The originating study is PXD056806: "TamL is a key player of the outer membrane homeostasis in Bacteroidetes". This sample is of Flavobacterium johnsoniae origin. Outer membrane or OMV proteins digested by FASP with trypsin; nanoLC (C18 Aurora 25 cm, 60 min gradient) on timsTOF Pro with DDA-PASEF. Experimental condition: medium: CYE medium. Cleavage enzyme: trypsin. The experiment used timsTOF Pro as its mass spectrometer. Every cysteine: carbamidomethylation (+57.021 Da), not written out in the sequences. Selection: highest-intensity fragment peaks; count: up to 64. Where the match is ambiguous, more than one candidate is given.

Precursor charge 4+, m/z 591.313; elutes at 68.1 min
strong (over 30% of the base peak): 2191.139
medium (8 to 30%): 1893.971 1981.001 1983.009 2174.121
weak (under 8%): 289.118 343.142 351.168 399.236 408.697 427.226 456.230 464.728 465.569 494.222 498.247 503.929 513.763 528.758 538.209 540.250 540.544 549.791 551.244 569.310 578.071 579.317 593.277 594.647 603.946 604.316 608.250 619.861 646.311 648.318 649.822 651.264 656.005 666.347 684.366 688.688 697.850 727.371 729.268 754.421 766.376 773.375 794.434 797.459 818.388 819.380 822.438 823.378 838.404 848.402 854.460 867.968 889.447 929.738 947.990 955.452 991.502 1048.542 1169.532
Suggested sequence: GLPISCFN[Deamidated]VHVPDKIEGITHK (0.85)
Chemical formula: C106H168N28O31S
Monoisotopic mass: 2361.2151 Da
Matched intensity: 15%
Backbone bonds with an ion: 7 of 20
From protein: Ribonucleoside-diphosphate reductase, alpha chain (BKM63_19655, A0A1J7BNB6)
Position in protein: 91-111
Protein's organism: Flavobacterium johnsoniae
Neutral mass: 2361.223 Da
Stretches of unproven order: G1-I4, N8-V11, P12-K14, E16-K21
What each peak is: y19-H2O at 2174.121; y15 2+ at 867.968; y16 2+ at 947.990; y6 at 684.366; y14 2+ at 794.434; y10 2+ at 569.310; y7 2+ at 399.236; y17 2+ at 991.502; y7 at 797.459; b11-H2O 2+ at 604.316